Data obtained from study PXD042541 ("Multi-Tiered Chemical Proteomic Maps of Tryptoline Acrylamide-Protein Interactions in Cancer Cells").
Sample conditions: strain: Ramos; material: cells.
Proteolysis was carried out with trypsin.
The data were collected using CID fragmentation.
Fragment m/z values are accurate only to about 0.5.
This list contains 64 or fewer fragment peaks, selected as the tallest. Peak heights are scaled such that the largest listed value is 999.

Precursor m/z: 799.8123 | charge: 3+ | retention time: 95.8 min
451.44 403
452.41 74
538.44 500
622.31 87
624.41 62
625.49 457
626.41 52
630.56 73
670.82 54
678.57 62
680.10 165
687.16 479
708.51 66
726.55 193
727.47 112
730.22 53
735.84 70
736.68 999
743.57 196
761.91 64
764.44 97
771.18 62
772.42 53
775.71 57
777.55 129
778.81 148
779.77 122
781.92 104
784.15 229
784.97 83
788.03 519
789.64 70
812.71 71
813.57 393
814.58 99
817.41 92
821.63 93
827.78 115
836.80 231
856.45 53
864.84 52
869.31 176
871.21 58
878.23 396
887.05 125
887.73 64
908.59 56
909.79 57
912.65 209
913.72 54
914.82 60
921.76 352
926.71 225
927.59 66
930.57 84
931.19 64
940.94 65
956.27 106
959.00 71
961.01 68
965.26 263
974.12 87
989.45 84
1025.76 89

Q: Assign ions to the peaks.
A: b10 2+ (736.68) | y2 (538.44) | b9 2+ (687.16) | y3 (625.49) | y1 (451.44) | b13-H2O 2+ (878.23) | y5 (813.57) | b14-H2O 2+ (921.76) | b15-H2O 2+ (965.26) | b12 2+ (836.80) | b11-H2O 2+ (784.15) | y6 (926.71) | y4 (726.55) | b13 2+ (887.05) | b12-H2O 2+ (827.78) | y4 isotope (727.47) | y5 isotope (814.58) | y7 (1025.76) | b15 2+ (974.12) | b14 2+ (930.57) | y1 isotope (452.41) | y6 isotope (927.59) | y4-H2O (708.51) | y11 2+ (914.82) | y6-H2O (908.59) | y3 isotope (626.41)

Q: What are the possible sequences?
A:
1) IIVDELK(+304.21)QEVISTSSK(+304.21) | 99%

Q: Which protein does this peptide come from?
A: Small ribosomal subunit protein RACK1 (RACK1, P63244), residues 265 to 280.

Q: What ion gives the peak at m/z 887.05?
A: The peak at m/z 887.05 is b13 2+: the first 13 residues (IIVDELKQEVIST), charge 2+.